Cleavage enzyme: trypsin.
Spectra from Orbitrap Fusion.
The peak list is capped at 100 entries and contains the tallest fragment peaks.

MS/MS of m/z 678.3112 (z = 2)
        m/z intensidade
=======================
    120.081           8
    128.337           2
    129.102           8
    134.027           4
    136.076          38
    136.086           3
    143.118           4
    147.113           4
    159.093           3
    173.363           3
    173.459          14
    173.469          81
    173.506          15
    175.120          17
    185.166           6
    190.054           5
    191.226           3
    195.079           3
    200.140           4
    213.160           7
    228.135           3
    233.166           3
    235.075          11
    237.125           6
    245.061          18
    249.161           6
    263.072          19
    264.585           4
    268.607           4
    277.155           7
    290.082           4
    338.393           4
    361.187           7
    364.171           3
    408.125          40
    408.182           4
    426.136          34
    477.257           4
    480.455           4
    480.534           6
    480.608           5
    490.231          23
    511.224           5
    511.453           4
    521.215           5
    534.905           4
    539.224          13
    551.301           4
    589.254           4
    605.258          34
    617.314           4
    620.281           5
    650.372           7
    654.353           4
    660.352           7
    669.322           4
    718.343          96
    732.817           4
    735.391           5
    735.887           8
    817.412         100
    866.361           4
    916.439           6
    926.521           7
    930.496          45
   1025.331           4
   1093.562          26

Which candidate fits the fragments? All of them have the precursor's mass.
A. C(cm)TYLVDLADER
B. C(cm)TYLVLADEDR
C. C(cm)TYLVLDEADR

C(cm)TYLVLDEADR, listed as C. Matched fragment ions of the b and y series: 9 for A, 9 for B and 11 for C.

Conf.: confident, 99%
What each peak is: y1 175.120, y3 361.187, y4 490.231, y5 605.258, y6 718.343, y7 817.412, y8 930.496, y9 1093.562, b2 263.072, b3 426.136, b4 539.224, b2-H2O 245.061, b3-H2O 408.125, b4-H2O 521.215, b5-H2O 620.281, a1 134.027, a2 235.075, a4 511.224, int(LV-CO) 185.166, int(LV) 213.160, int(YL-CO) 249.161, int(YL) 277.155, imm(Y) 136.076